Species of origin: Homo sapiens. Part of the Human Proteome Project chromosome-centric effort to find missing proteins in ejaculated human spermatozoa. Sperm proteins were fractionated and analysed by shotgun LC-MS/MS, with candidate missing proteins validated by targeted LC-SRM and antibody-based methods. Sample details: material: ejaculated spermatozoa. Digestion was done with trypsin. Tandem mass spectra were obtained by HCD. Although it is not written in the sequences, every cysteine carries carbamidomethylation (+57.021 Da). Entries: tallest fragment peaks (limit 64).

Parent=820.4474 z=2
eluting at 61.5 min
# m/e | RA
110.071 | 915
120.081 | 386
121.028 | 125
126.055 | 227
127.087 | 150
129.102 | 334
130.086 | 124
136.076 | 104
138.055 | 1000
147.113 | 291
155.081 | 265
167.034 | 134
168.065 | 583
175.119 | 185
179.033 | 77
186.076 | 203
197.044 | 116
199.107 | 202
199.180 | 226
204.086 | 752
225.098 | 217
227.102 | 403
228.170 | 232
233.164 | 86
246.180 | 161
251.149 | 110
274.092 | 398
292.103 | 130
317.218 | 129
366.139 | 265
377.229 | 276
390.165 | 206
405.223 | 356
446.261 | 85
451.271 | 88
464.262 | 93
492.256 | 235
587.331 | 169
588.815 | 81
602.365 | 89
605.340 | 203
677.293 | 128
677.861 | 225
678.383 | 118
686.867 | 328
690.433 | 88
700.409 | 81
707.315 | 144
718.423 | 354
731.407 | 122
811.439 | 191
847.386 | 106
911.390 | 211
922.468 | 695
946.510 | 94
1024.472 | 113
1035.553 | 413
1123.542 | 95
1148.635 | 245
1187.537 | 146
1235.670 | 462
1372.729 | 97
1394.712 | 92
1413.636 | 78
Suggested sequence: GPIHSILPMTFEAVK
Probability correct: 0.99
Mods: none | Elemental formula: C76H122N18O20S | Precursor mass error: -0.1 ppm | Intensity explained: 55% | Bonds covered: 11 of 14 | Measured neutral mass: 1638.880 Da
Peak identities: 110.071 immonium H, 120.081 immonium F, 127.087 a2, 129.102 y1-H2O, 130.086 y1-NH3, 147.113 y1, 155.081 b2, 225.098 internal HS, 228.170 y2-H2O, 246.180 y2, 251.149 internal IH, 317.218 y3, 377.229 a4, 405.223 b4, 446.261 y4, 464.262 a5, 492.256 b5, 587.331 b6-H2O, 588.815 b11-H2O++, 605.340 b6, 677.293 internal PMTFEA, 677.861 y12-H2O++, 686.867 y12++, 690.433 a7, 700.409 b7-H2O, 718.423 b7, 811.439 parent-H2O++, 922.468 y8, 946.510 b9, 1035.553 y9, 1148.635 y10, 1235.670 y11, 1372.729 y12, 1394.712 b13